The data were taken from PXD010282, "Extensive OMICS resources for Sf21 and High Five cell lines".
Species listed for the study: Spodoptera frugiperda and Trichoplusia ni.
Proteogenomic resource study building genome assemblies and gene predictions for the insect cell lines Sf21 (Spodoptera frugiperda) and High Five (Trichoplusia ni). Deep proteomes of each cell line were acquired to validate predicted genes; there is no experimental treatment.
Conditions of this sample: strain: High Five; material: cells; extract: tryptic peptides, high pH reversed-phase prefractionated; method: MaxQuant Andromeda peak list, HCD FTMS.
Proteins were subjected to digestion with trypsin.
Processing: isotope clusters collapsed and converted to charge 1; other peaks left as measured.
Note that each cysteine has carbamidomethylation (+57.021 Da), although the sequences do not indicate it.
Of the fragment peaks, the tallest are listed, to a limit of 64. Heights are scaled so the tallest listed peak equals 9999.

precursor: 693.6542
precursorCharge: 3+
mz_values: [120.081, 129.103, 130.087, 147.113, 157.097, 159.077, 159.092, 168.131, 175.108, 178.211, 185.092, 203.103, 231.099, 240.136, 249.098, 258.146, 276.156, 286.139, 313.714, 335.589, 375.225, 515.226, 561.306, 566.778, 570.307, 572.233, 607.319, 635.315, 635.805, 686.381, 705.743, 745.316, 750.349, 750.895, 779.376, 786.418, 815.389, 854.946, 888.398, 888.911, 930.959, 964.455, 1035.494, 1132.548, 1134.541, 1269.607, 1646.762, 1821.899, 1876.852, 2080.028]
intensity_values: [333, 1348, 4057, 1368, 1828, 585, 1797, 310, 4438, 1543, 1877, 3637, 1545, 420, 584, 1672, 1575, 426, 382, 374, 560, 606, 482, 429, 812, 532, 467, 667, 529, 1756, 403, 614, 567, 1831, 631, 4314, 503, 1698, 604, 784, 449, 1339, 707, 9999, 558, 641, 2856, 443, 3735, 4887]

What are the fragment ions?
immonium F (120.081), y1-H2O (129.103), y1-NH3 (130.087), y1 (147.113), int(AS) (159.077), immonium W (159.092), a2 (175.108), b2-H2O (185.092), b2 (203.103), int(TE) (231.099), y2-H2O (258.146), y2 (276.156), b3-H2O (286.139), y3 (375.225), int(FTEH) (515.226), y4 (561.306), y10^2 (566.778), y13^2 (750.349), y6 (779.376), y15^2 (888.398), y8 (964.455), y9 (1035.494), y10 (1132.548), y11 (1269.607), y14 (1646.762), y16 (1876.852)

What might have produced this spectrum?
* TTTEFTEHPANASMWVEK	confident